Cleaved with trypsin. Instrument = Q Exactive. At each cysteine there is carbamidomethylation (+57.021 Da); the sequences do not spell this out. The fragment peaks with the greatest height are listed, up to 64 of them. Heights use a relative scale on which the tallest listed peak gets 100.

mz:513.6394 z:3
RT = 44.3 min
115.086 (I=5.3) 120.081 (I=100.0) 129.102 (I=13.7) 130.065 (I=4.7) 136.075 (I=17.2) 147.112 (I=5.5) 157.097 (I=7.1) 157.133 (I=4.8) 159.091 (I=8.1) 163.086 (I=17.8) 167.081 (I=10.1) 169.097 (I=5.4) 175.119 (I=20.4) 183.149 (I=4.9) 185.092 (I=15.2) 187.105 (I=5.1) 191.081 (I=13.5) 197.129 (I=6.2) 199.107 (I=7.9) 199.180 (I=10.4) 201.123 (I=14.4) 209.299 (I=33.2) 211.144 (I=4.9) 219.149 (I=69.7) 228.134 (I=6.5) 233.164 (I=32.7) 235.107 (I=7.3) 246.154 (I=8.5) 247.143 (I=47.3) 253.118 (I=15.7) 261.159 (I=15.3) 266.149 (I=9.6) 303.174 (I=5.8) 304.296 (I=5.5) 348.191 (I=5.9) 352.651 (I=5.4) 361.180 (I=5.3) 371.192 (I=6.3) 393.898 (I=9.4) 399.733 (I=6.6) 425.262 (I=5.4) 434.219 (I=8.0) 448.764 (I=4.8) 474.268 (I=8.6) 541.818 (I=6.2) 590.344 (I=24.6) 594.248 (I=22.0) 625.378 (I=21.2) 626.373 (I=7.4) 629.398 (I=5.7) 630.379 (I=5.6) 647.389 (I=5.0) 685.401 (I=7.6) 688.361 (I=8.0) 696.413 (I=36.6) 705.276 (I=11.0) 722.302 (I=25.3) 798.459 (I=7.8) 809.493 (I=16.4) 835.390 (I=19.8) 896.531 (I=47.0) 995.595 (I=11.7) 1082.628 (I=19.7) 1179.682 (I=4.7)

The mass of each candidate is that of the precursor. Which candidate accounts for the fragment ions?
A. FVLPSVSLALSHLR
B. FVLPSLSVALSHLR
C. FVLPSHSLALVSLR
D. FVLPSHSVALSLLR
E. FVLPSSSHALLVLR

Choice A (FVLPSVSLALSHLR).

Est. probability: 0.99
Annotated peaks: 120.081 F immonium, 157.097 int. PS-CO, 167.081 int. PS-H2O, 169.097 int. SV-H2O, 175.119 y1+, 183.149 int. LP-CO, 185.092 int. PS, 187.105 int. SV, 201.123 int. SL, 211.144 int. LP, 219.149 a2+, 247.143 b2+, 371.192 int. PSVS, 393.898 y11+++, 425.262 y3+, 448.764 y8++, 541.818 y10++, 590.344 y11++, 625.378 y5+, 696.413 y6+, 809.493 y7+, 896.531 y8+, 995.595 y9+, 1082.628 y10+, 1179.682 y11+